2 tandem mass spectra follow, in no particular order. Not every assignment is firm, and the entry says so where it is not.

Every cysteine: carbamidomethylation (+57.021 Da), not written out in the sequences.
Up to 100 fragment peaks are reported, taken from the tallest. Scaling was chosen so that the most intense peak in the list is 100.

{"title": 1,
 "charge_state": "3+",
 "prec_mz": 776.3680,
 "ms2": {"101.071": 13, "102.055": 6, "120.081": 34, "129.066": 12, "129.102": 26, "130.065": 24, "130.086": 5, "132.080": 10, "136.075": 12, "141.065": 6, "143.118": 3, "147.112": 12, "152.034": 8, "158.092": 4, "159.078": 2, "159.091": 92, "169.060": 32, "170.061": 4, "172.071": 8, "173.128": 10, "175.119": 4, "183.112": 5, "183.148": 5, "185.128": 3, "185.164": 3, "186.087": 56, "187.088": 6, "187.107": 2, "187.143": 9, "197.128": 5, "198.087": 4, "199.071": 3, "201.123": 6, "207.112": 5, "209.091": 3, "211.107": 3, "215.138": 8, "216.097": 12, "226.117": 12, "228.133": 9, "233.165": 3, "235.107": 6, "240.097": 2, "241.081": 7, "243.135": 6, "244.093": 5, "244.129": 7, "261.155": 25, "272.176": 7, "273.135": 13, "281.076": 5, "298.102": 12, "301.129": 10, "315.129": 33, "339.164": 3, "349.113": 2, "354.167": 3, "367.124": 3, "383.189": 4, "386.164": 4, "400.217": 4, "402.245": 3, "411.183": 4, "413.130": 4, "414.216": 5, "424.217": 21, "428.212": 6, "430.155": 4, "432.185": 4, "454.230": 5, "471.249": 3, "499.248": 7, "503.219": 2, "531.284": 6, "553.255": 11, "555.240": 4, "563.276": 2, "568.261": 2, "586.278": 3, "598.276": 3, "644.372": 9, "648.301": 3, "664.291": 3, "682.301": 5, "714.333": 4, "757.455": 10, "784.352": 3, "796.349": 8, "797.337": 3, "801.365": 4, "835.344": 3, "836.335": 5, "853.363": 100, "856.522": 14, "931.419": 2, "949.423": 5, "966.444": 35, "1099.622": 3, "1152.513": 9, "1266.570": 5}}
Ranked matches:
1. GQELASQSFINWIGNEEYNK [near certain, 99%]
Elemental formula: C103H151N27O35; Intensity explained: 73%; Source protein: Phosphomannomutase (DASC09_009370, A0AAV5QFT5); Neutral mass: 2326.082 Da
Explained peaks: imm Q = 101.071 | imm E = 102.055 | imm F = 120.081 | y1-18 = 129.102 | y1-17 = 130.086 | imm Y = 136.075 | y1 = 147.112 | a2 = 158.092 | imm W = 159.091 | b2-17 = 169.060 | b2-17 13C = 170.061 | int(GN) = 172.071 | int(LA) = 185.128 | b2 = 186.087 | b2 13C = 187.088 | int(SQ-18) = 198.087 | int(SF-28) = 207.112 | int(EL-28) = 215.138 | int(SQ) = 216.097 | int(IN) = 228.133 | int(SF) = 235.107 | int(EL) = 243.135 | int(NE) = 244.093 | y2-17 = 244.129 | y2 = 261.155 | int(NW-28) = 273.135 | b3-17 = 298.102 | int(NW) = 301.129 | b3 = 315.129 | a4 = 400.217 | b4-17 = 411.183 | y3 = 424.217 | b4 = 428.212 | int(GNEE) = 430.155 | b5 = 499.248 | y4 = 553.255 | y9-17^2 = 568.261 | b6 = 586.278 | y5-18 = 664.291 | y5 = 682.301 | b7 = 714.333 | b8-17 = 784.352 | y6 = 796.349 | b8 = 801.365 | y7-18 = 835.344 | y7-17 = 836.335 | y7 = 853.363 | b9-17 = 931.419 | y8-17 = 949.423 | y8 = 966.444 | y9 = 1152.513 | y10 = 1266.570

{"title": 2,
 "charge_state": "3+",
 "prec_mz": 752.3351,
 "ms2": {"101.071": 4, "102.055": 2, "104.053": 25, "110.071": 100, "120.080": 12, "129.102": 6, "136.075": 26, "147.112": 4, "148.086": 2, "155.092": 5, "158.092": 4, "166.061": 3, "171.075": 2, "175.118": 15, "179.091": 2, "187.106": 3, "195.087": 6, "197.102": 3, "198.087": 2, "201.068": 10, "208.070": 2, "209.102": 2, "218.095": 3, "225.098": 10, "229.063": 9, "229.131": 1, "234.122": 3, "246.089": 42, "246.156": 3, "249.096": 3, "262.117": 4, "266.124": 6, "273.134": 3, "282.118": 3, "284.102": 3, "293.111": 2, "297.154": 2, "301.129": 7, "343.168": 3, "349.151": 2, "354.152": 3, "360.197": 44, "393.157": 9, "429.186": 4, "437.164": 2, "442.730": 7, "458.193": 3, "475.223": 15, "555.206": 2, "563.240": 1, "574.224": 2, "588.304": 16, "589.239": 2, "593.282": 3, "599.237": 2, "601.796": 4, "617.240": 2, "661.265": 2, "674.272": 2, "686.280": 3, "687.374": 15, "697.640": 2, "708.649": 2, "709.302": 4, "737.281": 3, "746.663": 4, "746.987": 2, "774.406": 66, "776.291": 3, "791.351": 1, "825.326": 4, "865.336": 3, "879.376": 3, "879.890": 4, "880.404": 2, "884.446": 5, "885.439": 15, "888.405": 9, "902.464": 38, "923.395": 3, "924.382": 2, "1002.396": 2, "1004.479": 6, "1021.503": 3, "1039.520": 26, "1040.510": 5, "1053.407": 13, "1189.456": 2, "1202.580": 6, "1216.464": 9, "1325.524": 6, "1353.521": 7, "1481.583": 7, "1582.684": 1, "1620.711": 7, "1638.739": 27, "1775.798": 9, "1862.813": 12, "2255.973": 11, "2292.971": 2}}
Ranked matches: no reliable match
Neutral mass: 2253.983 Da

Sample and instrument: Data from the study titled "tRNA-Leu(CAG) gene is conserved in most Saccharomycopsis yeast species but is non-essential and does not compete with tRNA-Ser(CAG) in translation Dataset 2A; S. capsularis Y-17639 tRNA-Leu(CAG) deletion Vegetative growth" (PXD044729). The sample derives from Saccharomycopsis capsularis. Cells from YPD agar (3 days, 25°C) lysed and digested with LysC/trypsin using the Preomics iST kit (whole lysate or iST fractionation); C18 nanoLC with an ACN gradient; Q Exactive data-dependent top-12 HCD acquisition. Sample conditions: strain: NRRL Y-17639; genotype: tRNA-Leu(CAG) deletion; material: cells; medium: YPD agar; time: 3 days vegetative growth. Digestion protease: trypsin. Instrument for these spectra: Q Exactive. Peaks come from MaxQuant's processed lists, in which most multiply charged fragments are given as 1+.